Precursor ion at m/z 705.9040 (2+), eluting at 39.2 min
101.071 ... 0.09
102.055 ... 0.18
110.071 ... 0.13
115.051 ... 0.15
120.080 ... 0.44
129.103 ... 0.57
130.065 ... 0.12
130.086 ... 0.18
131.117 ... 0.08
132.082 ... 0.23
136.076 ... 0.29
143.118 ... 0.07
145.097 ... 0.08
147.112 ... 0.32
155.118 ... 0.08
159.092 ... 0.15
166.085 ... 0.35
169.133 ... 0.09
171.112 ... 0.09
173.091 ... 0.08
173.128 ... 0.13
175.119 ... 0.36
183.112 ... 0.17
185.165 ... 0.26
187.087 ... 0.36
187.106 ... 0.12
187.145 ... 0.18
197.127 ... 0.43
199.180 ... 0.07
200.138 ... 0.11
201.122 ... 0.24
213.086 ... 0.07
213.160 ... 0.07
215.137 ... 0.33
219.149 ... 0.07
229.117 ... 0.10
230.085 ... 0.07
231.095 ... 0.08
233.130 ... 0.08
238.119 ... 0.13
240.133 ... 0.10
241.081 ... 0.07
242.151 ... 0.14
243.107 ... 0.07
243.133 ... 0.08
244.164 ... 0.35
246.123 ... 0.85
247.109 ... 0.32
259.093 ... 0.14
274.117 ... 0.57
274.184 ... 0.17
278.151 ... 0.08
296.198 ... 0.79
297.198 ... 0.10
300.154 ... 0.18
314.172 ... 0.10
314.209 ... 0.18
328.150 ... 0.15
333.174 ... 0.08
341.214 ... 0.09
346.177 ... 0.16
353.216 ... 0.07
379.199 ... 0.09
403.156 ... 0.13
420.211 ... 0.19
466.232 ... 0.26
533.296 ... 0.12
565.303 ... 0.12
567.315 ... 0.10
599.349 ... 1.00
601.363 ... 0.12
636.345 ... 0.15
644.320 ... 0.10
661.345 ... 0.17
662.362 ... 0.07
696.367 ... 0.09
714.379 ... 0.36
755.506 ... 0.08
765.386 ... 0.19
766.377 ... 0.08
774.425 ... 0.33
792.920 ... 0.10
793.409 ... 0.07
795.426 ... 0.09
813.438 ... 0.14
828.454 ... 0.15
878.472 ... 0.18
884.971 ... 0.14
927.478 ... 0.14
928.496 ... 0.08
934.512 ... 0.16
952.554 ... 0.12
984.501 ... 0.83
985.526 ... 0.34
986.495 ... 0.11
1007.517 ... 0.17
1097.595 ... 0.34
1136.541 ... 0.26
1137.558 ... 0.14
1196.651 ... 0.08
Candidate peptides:
* LTVIGNVDPVEVR | confident
Molecular formula: C62H107N17O20 | Precursor mass error: +4.0 ppm | Measured neutral mass: 1409.793 Da
Ions assigned: 175.119 is y1, 274.184 is y2, 599.349 is y5, 714.379 is y6, 813.438 is y7, 927.478 is y8, 984.501 is y9, 1097.595 is y10, 1196.651 is y11, 215.137 is b2, 314.209 is b3, 696.367 is y6-H2O, 197.127 is b2-H2O, 296.198 is b3-H2O, 795.426 is b8-NH3, 187.145 is a2, 102.055 is imm(E)

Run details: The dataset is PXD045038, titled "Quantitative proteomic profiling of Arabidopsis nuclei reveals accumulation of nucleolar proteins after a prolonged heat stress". Source species: Arabidopsis thaliana. For digestion, trypsin was used. Note that the instrument was Q Exactive Plus.